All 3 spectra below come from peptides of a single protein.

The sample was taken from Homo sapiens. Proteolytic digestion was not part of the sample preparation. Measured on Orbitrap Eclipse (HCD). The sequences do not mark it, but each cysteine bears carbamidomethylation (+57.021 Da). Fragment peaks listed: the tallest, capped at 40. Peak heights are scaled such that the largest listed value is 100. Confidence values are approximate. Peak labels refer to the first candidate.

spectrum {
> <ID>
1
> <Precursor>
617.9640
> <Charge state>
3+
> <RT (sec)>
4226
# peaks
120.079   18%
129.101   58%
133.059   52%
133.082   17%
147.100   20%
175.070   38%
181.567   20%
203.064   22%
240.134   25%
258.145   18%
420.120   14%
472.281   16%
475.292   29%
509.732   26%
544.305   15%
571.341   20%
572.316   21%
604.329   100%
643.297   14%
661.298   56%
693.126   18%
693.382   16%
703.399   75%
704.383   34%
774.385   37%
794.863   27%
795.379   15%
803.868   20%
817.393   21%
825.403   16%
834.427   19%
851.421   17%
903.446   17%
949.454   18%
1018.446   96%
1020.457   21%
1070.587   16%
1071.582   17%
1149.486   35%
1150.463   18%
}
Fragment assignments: y5 = 604.329 | b9 = 1018.446 | y6 = 703.399 | b6 = 661.298 | y1 = 133.059 | a2 = 175.070 | b7 = 774.385 | b10 = 1149.486 | y4 = 475.292 | b14-H2O++ = 794.863 | b9++ = 509.732 | internal-EK-H2O = 240.134 | b2 = 203.064 | b14++ = 803.868 | y7 = 834.427 | y8 = 949.454 | internal-EK = 258.145 | b15-H2O++ = 851.421 | y14++ = 825.403 | b4 = 420.120 | b6-H2O = 643.297
Match: DSGCKLLEDMVEKTIN (confidence 99%)

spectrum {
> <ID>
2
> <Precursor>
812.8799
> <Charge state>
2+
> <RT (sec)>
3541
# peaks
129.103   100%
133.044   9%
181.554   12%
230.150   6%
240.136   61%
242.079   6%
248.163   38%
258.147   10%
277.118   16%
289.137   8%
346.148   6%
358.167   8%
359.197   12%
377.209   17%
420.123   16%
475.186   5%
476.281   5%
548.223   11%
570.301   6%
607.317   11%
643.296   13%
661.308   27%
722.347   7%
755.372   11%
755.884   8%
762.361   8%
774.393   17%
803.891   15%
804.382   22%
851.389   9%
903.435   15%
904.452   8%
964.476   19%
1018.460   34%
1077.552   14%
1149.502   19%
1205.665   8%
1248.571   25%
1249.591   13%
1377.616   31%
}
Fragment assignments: internal-EK-H2O = 240.136 | y2 = 248.163 | b9 = 1018.460 | b12 = 1377.616 | b6 = 661.308 | b11 = 1248.571 | parent-NH3++ = 804.382 | y8 = 964.476 | b10 = 1149.502 | y3 = 377.209 | b7 = 774.393 | b4 = 420.123 | parent-H2O++ = 803.891 | b8 = 903.435 | y9 = 1077.552 | b6-H2O = 643.296 | y3-H2O = 359.197 | y13++ = 755.372 | y5 = 607.317 | b5 = 548.223 | internal-EK = 258.147 | y7 = 851.389 | Imm-C(cam) = 133.044 | internal-CK = 289.137 | internal-LED = 358.167 | y10 = 1205.665 | y6 = 722.347 | b3-H2O = 242.079 | y2-H2O = 230.150 | internal-DMV = 346.148 | y4 = 476.281
Match: DSGCKLLEDMVEKT (confidence 99%)

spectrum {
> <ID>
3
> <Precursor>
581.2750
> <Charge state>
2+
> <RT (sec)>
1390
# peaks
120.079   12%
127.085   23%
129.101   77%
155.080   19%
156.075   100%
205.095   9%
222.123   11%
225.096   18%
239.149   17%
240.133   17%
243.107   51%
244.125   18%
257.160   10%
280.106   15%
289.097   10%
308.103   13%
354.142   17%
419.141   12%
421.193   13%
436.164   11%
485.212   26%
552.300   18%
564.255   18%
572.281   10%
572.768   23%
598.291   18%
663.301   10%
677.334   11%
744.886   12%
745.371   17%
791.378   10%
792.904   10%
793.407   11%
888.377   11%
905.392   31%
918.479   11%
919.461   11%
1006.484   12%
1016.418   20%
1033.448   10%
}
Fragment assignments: y1 = 156.075 | y2 = 243.107 | y7 = 905.392 | y4 = 485.212 | parent-NH3++ = 572.768 | y8-NH3 = 1016.418 | b4 = 564.255 | y5 = 598.291 | y2-H2O = 225.096 | y6 = 745.371 | b2-NH3 = 240.133 | b2-H2O = 239.149 | y3-NH3 = 354.142 | internal-CF = 308.103 | b8 = 1006.484 | Imm-F = 120.079 | internal-QCF = 436.164 | y7-NH3 = 888.377 | b5 = 677.334 | b7 = 919.461 | parent-H2O++ = 572.281 | internal-QC = 289.097 | b6 = 791.378 | y8 = 1033.448 | b2 = 257.160
Match: KQCFLNQSH (confidence 99%)

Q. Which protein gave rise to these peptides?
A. Mammaglobin-B (SCGB2A1, O75556).

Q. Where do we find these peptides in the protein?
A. DSGCKLLEDMVEKT (19-32), DSGCKLLEDMVEKTIN (19-34), KQCFLNQSH (63-71).

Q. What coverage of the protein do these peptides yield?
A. Residue count: 25 covered of 95 total (26%).